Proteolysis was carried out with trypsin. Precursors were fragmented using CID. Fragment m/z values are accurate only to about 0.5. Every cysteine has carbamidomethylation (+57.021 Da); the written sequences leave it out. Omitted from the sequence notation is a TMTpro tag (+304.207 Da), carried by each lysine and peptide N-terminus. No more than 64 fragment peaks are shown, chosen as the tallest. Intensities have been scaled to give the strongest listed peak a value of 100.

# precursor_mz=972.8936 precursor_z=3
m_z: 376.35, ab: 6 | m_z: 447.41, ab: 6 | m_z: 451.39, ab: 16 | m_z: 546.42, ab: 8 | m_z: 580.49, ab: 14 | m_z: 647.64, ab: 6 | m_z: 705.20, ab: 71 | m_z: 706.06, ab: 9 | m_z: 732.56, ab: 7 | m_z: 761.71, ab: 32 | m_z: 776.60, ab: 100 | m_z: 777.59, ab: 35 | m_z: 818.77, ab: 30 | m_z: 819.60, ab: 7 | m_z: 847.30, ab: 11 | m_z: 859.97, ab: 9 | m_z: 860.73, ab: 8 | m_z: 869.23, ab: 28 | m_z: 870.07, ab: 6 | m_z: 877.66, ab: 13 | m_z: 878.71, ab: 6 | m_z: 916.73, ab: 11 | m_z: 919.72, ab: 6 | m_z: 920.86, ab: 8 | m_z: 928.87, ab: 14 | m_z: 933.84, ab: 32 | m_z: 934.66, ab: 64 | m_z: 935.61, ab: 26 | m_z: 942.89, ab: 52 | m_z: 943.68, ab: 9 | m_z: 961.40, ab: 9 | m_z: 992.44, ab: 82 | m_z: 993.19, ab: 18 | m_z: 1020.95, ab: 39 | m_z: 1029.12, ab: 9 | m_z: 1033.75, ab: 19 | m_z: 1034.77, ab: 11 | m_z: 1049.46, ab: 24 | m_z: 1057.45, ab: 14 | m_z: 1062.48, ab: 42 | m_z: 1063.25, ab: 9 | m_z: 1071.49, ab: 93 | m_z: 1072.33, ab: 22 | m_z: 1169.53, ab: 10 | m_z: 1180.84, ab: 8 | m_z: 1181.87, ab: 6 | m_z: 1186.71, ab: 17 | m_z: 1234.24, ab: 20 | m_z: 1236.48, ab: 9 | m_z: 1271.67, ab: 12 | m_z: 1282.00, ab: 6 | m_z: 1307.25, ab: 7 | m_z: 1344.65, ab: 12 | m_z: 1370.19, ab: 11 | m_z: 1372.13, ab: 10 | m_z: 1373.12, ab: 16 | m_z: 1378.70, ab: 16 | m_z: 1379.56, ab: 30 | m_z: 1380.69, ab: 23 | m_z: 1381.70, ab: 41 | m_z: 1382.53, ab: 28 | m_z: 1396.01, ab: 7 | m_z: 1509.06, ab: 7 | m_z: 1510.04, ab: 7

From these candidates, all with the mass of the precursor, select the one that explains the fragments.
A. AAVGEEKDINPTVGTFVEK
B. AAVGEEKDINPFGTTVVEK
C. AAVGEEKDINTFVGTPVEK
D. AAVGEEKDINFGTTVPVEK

Option C. The b and y ions that match come to 15 for A, 15 for B, 25 for C and 18 for D.

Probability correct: 99%
Peak labels:
ion	m/z
y1	451.39
y2	580.49
y4	776.60
y5	877.66
y6	934.66
y7	1033.75
y8	1180.84
y9	1282.00
y10	1396.01
y11	1509.06
y18^2	1271.67
b1	376.35
b2	447.41
b3	546.42
b5	732.56
b7^2	647.64
b8^2	705.20
b9^2	761.71
b10^2	818.77
b11^2	869.23
b12^2	942.89
b13^2	992.44
b14^2	1020.95
b15^2	1071.49
b17^2	1169.53
y6-H2O	916.73
b12-H2O^2	933.84
y4 iso1	777.59
y5 iso1	878.71
y6 iso1	935.61
y7 iso1	1034.77
y8 iso1	1181.87
y11 iso1	1510.04